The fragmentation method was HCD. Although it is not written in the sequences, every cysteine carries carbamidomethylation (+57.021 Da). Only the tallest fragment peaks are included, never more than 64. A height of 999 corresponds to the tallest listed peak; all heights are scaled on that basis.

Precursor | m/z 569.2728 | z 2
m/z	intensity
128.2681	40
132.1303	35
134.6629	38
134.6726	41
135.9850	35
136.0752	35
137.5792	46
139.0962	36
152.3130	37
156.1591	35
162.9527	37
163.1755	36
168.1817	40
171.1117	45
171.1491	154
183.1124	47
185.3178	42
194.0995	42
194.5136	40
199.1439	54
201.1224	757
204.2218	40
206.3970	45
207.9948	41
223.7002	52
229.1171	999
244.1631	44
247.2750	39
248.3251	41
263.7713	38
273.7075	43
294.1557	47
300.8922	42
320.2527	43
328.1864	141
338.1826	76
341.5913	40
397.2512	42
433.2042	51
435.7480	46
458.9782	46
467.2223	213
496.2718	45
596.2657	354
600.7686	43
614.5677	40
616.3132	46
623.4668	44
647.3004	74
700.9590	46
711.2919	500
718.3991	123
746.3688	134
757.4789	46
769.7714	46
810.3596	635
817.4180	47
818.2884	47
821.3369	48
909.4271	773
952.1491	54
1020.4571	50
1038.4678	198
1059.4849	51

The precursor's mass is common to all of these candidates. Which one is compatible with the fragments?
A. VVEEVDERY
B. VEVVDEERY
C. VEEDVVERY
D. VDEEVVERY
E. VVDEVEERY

Final answer: B, VEVVDEERY. The number of matched b and y ions is 6 for A, 9 for B, 5 for C, 3 for D and 5 for E.

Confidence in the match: high, 99%
Peaks accounted for: b2+ at 229.12, y7+ at 909.43, a2+ at 201.12, y6+ at 810.36, y5+ at 711.29, y4+ at 596.27, y3+ at 467.22, y8+ at 1038.47, int. VV-CO at 171.15, b3+ at 328.19, y2+ at 338.18, int. VV at 199.14, y8-H2O+ at 1020.46, Y immonium at 136.08